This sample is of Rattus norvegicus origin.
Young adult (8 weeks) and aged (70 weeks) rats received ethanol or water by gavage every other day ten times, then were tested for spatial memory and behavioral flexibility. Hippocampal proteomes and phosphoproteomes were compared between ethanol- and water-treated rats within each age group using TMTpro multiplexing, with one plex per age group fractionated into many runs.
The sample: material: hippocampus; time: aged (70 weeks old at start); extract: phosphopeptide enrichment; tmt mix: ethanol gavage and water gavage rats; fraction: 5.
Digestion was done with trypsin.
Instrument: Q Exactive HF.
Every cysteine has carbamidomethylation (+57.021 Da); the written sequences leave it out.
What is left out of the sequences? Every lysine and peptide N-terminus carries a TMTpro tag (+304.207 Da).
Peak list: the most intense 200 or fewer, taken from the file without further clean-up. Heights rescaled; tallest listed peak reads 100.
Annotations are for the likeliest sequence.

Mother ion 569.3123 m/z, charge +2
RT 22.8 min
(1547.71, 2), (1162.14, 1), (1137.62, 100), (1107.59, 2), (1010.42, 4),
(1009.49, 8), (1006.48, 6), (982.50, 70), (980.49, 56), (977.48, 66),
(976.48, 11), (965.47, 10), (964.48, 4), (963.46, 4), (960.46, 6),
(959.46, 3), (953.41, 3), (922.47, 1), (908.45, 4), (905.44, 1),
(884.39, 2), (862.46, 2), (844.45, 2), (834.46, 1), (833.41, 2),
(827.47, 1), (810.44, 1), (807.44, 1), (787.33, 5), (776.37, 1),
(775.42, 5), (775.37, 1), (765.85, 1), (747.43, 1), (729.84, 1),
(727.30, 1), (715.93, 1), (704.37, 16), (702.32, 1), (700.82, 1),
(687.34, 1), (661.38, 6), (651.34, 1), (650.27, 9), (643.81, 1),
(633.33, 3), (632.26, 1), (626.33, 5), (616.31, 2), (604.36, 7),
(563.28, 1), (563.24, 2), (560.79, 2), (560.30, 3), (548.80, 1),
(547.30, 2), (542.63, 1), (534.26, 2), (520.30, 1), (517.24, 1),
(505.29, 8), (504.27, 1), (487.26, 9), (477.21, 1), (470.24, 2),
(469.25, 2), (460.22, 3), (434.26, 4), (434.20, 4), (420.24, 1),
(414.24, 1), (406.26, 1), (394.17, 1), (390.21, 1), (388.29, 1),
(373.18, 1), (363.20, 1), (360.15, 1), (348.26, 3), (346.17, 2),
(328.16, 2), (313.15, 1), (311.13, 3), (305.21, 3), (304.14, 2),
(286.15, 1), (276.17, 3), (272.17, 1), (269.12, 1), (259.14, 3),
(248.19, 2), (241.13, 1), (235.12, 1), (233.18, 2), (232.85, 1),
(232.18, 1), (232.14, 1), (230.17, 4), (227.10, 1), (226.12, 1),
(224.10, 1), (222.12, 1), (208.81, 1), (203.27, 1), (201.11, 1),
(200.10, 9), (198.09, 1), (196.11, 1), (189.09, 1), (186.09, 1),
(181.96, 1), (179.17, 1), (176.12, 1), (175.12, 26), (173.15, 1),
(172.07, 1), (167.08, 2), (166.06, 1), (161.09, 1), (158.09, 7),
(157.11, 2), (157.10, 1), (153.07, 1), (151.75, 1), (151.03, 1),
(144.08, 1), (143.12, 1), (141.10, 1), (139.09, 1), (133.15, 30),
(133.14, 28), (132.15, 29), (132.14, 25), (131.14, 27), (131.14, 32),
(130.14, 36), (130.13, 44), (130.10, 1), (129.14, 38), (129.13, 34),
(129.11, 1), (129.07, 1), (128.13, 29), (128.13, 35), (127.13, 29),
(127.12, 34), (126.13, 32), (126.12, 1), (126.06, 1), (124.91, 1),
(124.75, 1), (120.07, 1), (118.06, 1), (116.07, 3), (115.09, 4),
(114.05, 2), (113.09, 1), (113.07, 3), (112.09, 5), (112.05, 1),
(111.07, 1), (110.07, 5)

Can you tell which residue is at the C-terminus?
Arginine, symbol R.

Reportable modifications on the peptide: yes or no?
No, there is none to report.

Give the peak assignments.
112.09	immonium R-NH3
113.09	immonium R-NH3 isotope
126.12	reporter ion
126.13	reporter ion
127.12	reporter ion
127.13	reporter ion
128.13	reporter ion
128.13	reporter ion
129.11	immonium R
129.13	reporter ion
129.14	reporter ion
130.13	reporter ion
130.14	reporter ion
131.14	reporter ion
131.14	reporter ion
132.14	reporter ion
132.15	reporter ion
133.14	reporter ion
133.15	reporter ion
157.11	y1-H2O
158.09	y1-NH3
175.12	y1
176.12	y1 isotope
259.14	y2-NH3
276.17	y2
305.21	whole tag
346.17	y3-NH3
363.20	y3
406.26	a1
434.26	b1
460.22	y4-NH3
505.29	b2
517.24	y5-NH3
534.26	y5
560.30	parent-H2O++
604.36	b3
616.31	y6-NH3
633.33	y6
661.38	b4
687.34	y7-NH3
704.37	y7
747.43	a5
775.42	b5
834.46	a6
844.45	b6-H2O
862.46	b6
1137.62	parent

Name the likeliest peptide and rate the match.
EAVGNSTR (99%)

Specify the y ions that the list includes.
y1, y2, y3, y5, y6 and y7.

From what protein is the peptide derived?
Serine/threonine-protein phosphatase 2A activator (Ptpa, A0ABK0L0P6), residues 141 to 148.

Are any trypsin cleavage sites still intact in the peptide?
No, none.